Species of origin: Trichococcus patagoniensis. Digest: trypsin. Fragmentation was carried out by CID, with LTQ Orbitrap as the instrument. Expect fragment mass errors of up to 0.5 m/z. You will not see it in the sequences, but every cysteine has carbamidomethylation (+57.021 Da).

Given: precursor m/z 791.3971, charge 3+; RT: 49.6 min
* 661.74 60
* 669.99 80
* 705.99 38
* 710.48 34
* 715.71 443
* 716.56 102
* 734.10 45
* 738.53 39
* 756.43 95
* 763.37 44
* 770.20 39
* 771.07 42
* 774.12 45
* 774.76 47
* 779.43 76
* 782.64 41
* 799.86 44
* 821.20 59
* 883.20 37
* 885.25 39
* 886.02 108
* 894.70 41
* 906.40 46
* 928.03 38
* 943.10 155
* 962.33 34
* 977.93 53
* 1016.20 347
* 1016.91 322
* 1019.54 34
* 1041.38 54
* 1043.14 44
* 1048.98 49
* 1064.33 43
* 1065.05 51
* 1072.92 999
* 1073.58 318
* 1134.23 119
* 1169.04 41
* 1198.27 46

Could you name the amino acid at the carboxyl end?
Arginine, written R.

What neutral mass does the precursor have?
2371.169 Da. Working: subtract the proton mass 1.00728 from the m/z, then multiply by 3.

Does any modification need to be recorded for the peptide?
The answer is yes: oxidation on M4.

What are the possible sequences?
NIIM[+15.9949]DETENQLSHEIAVMIR
Reliability: 0.99

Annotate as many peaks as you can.
y12^2+ = 705.99, y18^3+ = 715.71, b16^2+ = 928.03, y16^2+ = 943.10, b8 = 962.33, y17^2+ = 1016.20, b18^2+ = 1043.14, y18^2+ = 1072.92

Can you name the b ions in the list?
b8, b16 and b18.

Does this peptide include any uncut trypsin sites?
No, none.